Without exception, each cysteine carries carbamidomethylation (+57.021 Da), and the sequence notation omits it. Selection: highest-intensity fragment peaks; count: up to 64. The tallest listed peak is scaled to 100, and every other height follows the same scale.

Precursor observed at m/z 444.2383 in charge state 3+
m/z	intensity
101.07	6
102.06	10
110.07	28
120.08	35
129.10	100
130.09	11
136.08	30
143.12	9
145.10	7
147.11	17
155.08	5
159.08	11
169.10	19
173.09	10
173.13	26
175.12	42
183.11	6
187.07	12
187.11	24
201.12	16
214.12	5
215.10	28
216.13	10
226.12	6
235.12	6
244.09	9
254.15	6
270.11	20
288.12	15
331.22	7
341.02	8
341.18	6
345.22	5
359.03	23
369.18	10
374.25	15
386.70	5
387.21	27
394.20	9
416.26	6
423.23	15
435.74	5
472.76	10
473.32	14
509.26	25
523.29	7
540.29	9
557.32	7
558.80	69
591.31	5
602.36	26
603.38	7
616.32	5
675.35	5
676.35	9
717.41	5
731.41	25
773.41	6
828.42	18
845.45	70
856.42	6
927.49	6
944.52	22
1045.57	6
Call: VDATVNEEVAKR
Confidence: 0.99
Mods: none; Formula: C55H95N17O21; Theoretical neutral mass: 1329.6888 Da; Precursor mass error: +3.2 ppm; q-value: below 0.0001; Protein match: Protein disulfide-isomerase (DPMN_149511, A0A9D4J4R7); Measured neutral mass: 1329.693 Da; Order not fixed by the main ion series: A10-K11
Explained peaks: [(175.12, "y1"), (374.25, "y3"), (473.32, "y4"), (602.36, "y5"), (731.41, "y6"), (845.45, "y7"), (423.23, "y7++"), (944.52, "y8"), (472.76, "y8++"), (1045.57, "y9"), (523.29, "y9++"), (616.32, "y11++"), (215.10, "b2"), (828.42, "y7-NH3"), (927.49, "y8-NH3"), (369.18, "b4-H2O"), (187.11, "a2"), (270.11, "DAT-H2O internal"), (288.12, "DAT internal"), (102.06, "immonium E")]

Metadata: organism=Dreissena rostriformis bugensis. Recorded for this sample: material: digestive gland. The peptides come from proteins digested with trypsin. Spectrometer: Q Exactive HF-X.